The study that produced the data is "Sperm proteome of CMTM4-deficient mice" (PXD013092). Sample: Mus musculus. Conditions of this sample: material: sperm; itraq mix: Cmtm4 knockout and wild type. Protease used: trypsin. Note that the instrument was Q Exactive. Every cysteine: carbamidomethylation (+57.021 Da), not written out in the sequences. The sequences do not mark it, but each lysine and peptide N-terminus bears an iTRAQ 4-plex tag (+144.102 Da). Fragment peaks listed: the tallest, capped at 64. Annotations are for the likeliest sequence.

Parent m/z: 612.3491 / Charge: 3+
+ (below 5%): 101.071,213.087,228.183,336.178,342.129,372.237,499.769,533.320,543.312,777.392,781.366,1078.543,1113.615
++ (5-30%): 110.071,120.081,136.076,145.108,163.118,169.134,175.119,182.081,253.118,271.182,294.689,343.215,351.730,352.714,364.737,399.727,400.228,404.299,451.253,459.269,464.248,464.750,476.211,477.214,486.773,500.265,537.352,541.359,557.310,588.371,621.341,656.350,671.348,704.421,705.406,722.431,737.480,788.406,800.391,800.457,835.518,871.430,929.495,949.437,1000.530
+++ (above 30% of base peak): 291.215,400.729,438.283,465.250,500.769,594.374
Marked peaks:
* 400.729 = b5++
* 465.250 = b6++
* 500.769 = b7++
* 291.215 = y1
* 438.283 = y2
* 594.374 = y4
* 705.406 = y5-NH3
* 588.371 = b3
* 1000.530 = b7
* 145.108 = cleaved tag
* 294.689 = b3++
* 929.495 = b6
* 722.431 = y5
* 800.457 = b5
* 120.081 = imm F
* 537.352 = y3
* 343.215 = b4++
* 557.310 = b8++
* 835.518 = y6
* 621.341 = b9++
* 342.129 = internal PDE
* 1113.615 = b8
* 101.071 = imm Q
* 213.087 = internal PD
Match: GKNPDEALQGVFK
Match confidence: very strong, 99%
Mods: only the fixed ones | Elemental formula: C74[13C]9H135N20[15N]3O23 | Monoisotopic mass: 1834.0314 Da | Precursor mass error: -3.2 ppm | Explained intensity: 63% | Bond coverage: 10 of 12 | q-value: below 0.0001 | From protein: Tubulin polymerization-promoting protein family member 2 (Tppp2, Q0P5Y3) | Residues: 84-96 | Species: Mus musculus | Residues the ladder does not order: G1-N3